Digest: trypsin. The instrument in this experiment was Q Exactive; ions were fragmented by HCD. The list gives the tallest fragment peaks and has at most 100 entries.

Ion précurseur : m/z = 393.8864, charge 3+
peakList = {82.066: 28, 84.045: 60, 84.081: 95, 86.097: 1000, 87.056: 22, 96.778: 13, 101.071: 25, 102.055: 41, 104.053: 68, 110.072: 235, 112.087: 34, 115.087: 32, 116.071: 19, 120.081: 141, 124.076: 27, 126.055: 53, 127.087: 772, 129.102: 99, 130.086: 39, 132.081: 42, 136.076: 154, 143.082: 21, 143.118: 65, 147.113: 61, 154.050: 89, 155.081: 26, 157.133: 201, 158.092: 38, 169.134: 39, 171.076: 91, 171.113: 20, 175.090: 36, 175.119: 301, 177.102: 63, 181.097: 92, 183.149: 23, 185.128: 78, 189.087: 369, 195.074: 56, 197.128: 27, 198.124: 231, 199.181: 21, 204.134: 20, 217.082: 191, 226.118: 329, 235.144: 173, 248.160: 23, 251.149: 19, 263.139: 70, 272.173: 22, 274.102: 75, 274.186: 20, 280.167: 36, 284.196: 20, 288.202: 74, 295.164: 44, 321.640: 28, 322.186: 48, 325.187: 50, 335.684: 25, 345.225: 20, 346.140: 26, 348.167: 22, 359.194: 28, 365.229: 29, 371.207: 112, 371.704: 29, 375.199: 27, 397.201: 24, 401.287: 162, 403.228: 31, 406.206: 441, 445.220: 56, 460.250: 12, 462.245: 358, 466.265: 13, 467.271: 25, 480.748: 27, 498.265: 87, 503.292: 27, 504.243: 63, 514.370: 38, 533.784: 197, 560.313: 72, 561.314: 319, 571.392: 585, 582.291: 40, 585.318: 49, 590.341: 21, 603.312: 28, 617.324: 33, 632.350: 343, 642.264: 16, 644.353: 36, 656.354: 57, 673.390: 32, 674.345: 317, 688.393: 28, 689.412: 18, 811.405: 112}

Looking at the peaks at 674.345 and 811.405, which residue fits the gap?
Spacing 137.060 -> histidine (H), residue mass 137.059.

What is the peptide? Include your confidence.
LAAIHGIEAER
P(correct): 99%

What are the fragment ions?
y1 175.119, y3 375.199, y4 504.243, y5 617.324, y6 674.345, y7 811.405, y7^2 406.206, y9^2 498.265, y10^2 533.784, b2 185.128, b8^2 403.228, y1-17 158.092, y7-18^2 397.201, a2 157.133, internal AIH 322.186, immonium E-18 84.045, immonium L/I 86.097, immonium E 102.055, immonium H 110.072, immonium R-17 112.087

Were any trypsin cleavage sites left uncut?
None.

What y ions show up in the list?
y1, y3, y4, y5, y6, y7, y9 and y10.